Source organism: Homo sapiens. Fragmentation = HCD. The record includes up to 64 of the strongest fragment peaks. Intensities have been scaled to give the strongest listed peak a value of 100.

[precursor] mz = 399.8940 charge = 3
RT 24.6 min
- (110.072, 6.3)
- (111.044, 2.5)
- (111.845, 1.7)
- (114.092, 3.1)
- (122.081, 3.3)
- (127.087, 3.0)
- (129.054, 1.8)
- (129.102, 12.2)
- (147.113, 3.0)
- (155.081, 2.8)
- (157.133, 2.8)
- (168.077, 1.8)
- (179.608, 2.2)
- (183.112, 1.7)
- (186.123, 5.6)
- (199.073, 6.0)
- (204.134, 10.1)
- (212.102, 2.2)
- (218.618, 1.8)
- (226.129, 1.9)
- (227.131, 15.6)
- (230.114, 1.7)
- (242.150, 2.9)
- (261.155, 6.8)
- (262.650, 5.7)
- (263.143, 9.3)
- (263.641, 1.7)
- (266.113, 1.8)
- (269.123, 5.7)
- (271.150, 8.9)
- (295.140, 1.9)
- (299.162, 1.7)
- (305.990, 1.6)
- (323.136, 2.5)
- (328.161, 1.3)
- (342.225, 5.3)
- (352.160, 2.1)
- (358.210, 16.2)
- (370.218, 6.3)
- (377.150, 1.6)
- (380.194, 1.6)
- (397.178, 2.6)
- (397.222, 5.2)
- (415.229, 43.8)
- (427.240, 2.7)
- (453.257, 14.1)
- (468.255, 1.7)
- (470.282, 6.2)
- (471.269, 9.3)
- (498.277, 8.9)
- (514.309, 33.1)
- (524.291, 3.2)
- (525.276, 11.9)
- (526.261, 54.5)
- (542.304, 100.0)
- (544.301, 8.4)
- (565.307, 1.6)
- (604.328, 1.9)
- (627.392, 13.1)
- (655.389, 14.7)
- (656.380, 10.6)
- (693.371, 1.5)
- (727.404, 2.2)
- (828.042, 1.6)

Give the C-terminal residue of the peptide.
Lysine, i.e. K.

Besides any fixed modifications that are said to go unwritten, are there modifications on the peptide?
No, nothing to report.

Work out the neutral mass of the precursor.
In daltons, 1196.660, from (m/z − 1.00728) × 3.

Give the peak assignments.
147.113 y1 +K | 204.134 y2 +G | 261.155 y3 +G | 358.210 y4 +P | 179.608 y4++ | 415.229 y5 +G | 656.380 y7 +IQ | 727.404 y8 +A | 271.150 b2 +RN | 370.218 b3 +V | 471.269 b4 +T | 542.304 b5 +A | 655.389 b6 +I | 129.102 y1-H2O | 186.123 y2-H2O | 526.261 y6-NH3 | 453.257 b4-H2O | 227.131 b4-H2O++ | 524.291 b5-H2O | 525.276 b5-NH3 | 262.650 b5-H2O++ | 263.143 b5-NH3++ | 342.225 a3 | 514.309 a5 | 627.392 a6 | 127.087 internal-GP-CO | 155.081 internal-GP | 212.102 internal-GPG | 242.150 internal-IQ | 269.123 internal-GPGG

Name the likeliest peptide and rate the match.
RNVTAIQGPGGK
Chance of being right: 0.99

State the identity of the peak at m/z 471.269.
m/z 471.269 = b4; the first 4 residues (RNVT), charge 1+.